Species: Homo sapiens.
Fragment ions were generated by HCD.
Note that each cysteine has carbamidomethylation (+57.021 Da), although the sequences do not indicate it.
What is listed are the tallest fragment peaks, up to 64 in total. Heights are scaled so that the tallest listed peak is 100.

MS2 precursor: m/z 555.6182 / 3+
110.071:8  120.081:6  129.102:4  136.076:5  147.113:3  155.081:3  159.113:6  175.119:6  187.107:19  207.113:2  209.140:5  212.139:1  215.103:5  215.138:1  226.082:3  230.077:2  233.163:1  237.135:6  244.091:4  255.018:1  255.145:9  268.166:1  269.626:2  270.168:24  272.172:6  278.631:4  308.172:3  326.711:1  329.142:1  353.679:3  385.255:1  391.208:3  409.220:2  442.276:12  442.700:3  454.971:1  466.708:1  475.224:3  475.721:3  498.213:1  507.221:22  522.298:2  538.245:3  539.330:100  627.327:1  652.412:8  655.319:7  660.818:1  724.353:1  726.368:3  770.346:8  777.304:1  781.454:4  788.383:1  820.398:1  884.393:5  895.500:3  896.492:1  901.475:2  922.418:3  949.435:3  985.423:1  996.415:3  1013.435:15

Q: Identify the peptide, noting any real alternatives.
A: HVATM(+15.99)VDNELPGLPR (confident)

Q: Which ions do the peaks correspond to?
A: 110.071 = immonium H | 155.081 = int(PG) | 175.119 = y1 | 187.107 = int(VD-CO) | 209.140 = a2 | 215.103 = int(VD) | 226.082 = int(NE-H2O) | 230.077 = int(DN) | 237.135 = b2 | 244.091 = int(NE) | 255.145 = y2-NH3 | 268.166 = int(LPG) | 269.626 = b5-H2O²⁺ | 270.168 = y5²⁺ | 272.172 = y2 | 278.631 = b5²⁺ | 308.172 = b3 | 326.711 = y6²⁺ | 329.142 = int(VDN) | 385.255 = y3 | 391.208 = b4-H2O | 409.220 = b4 | 442.276 = y4 | 442.700 = b8²⁺ | 498.213 = b9-H2O²⁺ | 507.221 = b9²⁺ | 522.298 = y5-NH3 | 538.245 = b5-H2O | 539.330 = y5 | 627.327 = a6 | 652.412 = y6 | 655.319 = b6 | 770.346 = b7 | 781.454 = y7 | 820.398 = b8-CH4SO | 884.393 = b8 | 895.500 = y8 | 949.435 = b9-CH4SO | 996.415 = b9-NH3 | 1013.435 = b9